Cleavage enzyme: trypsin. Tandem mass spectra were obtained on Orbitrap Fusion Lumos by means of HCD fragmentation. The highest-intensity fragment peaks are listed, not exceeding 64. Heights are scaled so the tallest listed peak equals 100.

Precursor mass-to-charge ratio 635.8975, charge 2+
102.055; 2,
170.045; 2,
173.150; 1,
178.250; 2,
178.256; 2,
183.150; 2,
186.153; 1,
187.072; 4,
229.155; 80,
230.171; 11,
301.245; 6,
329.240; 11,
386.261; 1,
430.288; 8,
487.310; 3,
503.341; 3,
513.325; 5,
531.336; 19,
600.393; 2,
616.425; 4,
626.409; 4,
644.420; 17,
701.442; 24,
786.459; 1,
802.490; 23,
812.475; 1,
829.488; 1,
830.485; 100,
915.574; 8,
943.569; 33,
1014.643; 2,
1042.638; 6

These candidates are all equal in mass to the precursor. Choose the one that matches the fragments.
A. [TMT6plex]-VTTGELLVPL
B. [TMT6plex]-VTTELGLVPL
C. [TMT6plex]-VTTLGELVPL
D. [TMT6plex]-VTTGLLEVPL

C: [TMT6plex]-VTTLGELVPL. b and y ions matched in the spectrum: 7 for A, 7 for B, 9 for C and 7 for D.

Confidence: 99%
Annotated peaks: 102.055: immonium E | 187.072: int GE | 229.155: y2 | 230.171: whole tag | 301.245: a1 | 329.240: b1 | 430.288: b2 | 503.341: a3 | 513.325: b3-H2O | 531.336: b3 | 616.425: a4 | 626.409: b4-H2O | 644.420: b4 | 701.442: b5 | 802.490: a6 | 812.475: b6-H2O | 830.485: b6 | 915.574: a7 | 943.569: b7 | 1014.643: a8 | 1042.638: b8